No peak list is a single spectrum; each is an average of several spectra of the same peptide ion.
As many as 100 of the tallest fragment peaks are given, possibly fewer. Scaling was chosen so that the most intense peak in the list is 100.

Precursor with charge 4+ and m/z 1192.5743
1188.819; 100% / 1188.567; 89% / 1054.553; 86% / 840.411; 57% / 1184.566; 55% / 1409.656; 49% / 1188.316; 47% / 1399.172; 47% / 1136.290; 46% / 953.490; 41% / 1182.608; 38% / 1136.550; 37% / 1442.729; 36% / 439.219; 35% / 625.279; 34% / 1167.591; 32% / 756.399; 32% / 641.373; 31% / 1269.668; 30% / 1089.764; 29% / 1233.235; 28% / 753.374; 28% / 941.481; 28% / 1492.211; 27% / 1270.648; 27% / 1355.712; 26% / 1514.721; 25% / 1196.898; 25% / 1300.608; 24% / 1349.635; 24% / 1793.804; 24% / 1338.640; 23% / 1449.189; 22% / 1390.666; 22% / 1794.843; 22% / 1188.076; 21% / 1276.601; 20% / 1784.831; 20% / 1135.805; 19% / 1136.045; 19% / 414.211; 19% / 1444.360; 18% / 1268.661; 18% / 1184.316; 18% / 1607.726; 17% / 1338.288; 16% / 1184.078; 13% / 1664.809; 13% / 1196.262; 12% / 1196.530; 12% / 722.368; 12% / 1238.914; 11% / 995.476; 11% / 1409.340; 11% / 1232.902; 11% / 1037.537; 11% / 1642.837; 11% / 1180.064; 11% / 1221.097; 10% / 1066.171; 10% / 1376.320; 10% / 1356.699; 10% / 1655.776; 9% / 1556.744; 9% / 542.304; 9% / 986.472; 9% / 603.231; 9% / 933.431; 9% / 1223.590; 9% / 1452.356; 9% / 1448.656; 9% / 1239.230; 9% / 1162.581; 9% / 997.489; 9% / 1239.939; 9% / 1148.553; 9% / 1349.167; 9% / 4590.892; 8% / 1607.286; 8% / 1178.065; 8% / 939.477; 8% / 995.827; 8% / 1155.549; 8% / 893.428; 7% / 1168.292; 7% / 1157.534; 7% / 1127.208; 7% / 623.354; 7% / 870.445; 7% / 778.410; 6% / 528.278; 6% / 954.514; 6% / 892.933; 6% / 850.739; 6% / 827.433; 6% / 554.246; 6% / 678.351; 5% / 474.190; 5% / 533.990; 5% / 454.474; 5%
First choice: VQWKVDNALQSGNSQESVTEQDSKDSTYSLSSTLTLSKADYEK (0.99)
Mods: none
Molecular formula: C202H320N54O79
Theoretical neutral mass: 4766.2683 Da
Matched intensity: 58%
Bonds covered: 27 of 42
Residues whose order the peaks leave open: V1-W3, G12-Q15, T19-D22, S23-D25, S26-Y28, L34-T35, Y41-K43
Peak identities: 439.219 is y3, 554.246 is y4, 625.279 is y5, 753.374 is y6, 840.411 is y7, 953.490 is y8, 1167.591 is y10, 1268.661 is y11, 1355.712 is y12, 678.351 is y12++, 1442.729 is y13, 778.410 is y14++, 1642.837 is y15, 997.489 is y18++, 1162.581 is y21++, 1399.172 is y25++, 1448.656 is y26++, 1492.211 is y27++, 1556.744 is y28++, 1376.320 is y38+++, 1409.340 is y39+++, 414.211 is b3, 542.304 is b4, 641.373 is b5, 756.399 is b6, 870.445 is b7, 941.481 is b8, 1054.553 is b9, 1182.608 is b10, 1269.668 is b11, 1655.776 is b15, 1784.831 is b16, 892.933 is b16++, 1338.640 is y12-NH3, 1390.666 is y25-NH3++, 623.354 is b5-H2O, 1037.537 is b9-NH3, 1188.076 is prec-H2O++++, 1188.316 is prec-NH3++++, 893.428 is b16++ 13C, 1188.567 is prec-NH3++++ 13C, 1188.819 is prec-NH3++++ 13C2, 1356.699 is y12 13C, 1409.656 is y39+++ 13C

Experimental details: The data were collected using HCD fragmentation.